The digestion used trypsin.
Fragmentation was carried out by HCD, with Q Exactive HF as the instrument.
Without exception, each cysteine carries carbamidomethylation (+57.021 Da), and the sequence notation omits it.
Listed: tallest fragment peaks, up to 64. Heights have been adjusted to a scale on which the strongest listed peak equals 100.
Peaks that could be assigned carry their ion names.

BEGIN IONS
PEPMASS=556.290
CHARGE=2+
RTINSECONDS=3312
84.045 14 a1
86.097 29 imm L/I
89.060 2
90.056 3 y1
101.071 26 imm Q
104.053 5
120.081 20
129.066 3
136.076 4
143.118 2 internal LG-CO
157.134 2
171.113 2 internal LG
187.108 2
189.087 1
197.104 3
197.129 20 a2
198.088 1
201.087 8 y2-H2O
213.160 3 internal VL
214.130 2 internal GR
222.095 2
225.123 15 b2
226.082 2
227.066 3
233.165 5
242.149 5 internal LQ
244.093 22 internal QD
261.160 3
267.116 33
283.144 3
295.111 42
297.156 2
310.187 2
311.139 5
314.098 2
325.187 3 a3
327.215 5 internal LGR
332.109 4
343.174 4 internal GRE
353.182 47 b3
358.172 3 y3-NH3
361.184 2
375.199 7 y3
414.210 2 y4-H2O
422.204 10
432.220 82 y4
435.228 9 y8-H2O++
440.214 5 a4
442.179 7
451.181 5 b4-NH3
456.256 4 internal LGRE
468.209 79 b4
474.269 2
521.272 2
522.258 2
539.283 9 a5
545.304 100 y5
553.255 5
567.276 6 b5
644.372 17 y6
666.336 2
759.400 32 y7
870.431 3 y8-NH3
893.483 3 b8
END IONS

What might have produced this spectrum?
[-17.0265]-QLQDVLGREA, 0.99

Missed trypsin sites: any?
Missed sites: 1, after R8.

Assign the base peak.
The m/z 545.304 peak is y5, meaning the last 5 residues (LGREA), charge 1+.

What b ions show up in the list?
b2, b3, b4, b5 and b8.

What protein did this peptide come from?
Photosystem II reaction center protein Y (psbY, P73676), residues 30 to 39.